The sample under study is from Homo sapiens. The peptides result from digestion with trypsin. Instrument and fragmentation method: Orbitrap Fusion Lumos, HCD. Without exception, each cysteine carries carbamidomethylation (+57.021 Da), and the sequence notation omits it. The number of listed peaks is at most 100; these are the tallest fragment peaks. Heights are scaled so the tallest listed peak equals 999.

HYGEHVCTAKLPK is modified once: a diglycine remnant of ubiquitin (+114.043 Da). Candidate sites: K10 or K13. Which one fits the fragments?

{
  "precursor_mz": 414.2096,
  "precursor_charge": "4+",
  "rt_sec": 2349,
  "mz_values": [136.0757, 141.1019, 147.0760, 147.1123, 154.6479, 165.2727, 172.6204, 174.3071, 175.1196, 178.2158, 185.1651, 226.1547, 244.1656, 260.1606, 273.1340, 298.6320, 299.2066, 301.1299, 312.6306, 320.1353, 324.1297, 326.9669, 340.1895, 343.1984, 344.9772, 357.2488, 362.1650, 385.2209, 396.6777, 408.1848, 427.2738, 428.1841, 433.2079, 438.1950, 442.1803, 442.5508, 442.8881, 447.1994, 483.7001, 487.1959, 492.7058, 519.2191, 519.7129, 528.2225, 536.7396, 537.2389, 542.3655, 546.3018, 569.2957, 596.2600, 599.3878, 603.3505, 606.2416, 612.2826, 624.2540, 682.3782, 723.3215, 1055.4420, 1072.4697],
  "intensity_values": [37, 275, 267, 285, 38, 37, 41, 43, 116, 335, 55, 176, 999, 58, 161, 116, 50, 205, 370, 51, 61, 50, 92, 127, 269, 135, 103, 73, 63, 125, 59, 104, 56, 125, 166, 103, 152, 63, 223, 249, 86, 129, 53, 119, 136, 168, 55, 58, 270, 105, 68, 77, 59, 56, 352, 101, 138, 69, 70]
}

Ion(s) y1 at 147.1123, y2 at 244.1656 and y3 at 357.2488: match for K10, no match for K13. The site is K10: HYGEHVCTAK[+114.0429]LPK.

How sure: 0.99
Assigned peaks:
m/z 244.17: y2
m/z 312.63: b5++
m/z 624.25: b5
m/z 147.11: y1
m/z 487.20: b4
m/z 483.70: b8-H2O++
m/z 301.13: b2
m/z 226.15: y2-H2O
m/z 442.18: b7++
m/z 273.13: a2
m/z 723.32: b6
m/z 357.25: y3
m/z 519.22: b9-H2O++
m/z 528.22: b9++
m/z 596.26: a5
m/z 362.17: b6++
m/z 492.71: b8++
m/z 1055.44: b9
m/z 599.39: y4
m/z 324.13: internal-GEH
m/z 606.24: b5-H2O
m/z 136.08: Imm-Y